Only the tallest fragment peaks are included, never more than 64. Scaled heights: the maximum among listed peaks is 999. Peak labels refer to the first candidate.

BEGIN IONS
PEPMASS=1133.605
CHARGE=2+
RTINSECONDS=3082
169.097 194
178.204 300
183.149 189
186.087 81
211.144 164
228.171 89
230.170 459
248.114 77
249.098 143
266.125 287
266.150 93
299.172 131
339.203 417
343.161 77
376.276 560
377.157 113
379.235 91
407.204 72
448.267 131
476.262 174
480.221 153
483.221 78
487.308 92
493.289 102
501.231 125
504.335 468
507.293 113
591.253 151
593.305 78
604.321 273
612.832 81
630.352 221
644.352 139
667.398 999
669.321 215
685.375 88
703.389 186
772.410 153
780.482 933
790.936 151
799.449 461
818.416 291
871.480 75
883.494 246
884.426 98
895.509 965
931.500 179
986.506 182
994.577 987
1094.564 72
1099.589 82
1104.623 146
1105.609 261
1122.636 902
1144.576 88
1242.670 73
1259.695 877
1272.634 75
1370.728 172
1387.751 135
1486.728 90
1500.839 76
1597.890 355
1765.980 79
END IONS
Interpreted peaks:
169.097 → int(PA)
183.149 → int(PL-CO)
186.087 → int(GQ)
211.144 → int(PL)
230.170 → tag ion
266.125 → int(QH)
266.150 → int(PAP)
299.172 → b3
339.203 → int(PLQ)
343.161 → int(QVD)
376.276 → y1
379.235 → int(PAPL)
476.262 → int(PLQH)
480.221 → int(HQVD)
483.221 → b5-H2O
487.308 → y2-NH3
501.231 → b5
504.335 → y2
507.293 → int(PAPLQ)
604.321 → int(PLQHQ)
644.352 → int(PAPLQH)
667.398 → y3
669.321 → b7
685.375 → y9-H2O++
703.389 → int(PLQHQV)
780.482 → y4
790.936 → y11-NH3++
799.449 → y11++
883.494 → y13++
895.509 → y5
994.577 → y6
1104.623 → y7-H2O
1105.609 → y7-NH3
1122.636 → y7
1144.576 → b11
1242.670 → y8-NH3
1259.695 → y8
1272.634 → b12
1370.728 → y9-NH3
1387.751 → y9
1486.728 → b14
1500.839 → y10
1597.890 → y11
1765.980 → y13
Best candidate: LGQSDPAPLQHQVDIYQK(+229.16) (99%)
PTMs: a TMT 6/10/11-plex tag on K18
Elemental formula: C98[13C]4H161N26[15N]O31
Monoisotopic mass: 2265.1956 Da
Bonds covered: 13 of 17
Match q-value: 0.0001

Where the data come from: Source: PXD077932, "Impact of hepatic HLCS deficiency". The sample analysed here came from Mus musculus. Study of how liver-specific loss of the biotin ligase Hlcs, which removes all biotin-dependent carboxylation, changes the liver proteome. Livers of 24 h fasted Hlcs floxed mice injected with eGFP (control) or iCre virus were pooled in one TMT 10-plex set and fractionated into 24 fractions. The digestion used trypsin. The measurements used Orbitrap Fusion Lumos as the mass spectrometer and HCD for fragmentation.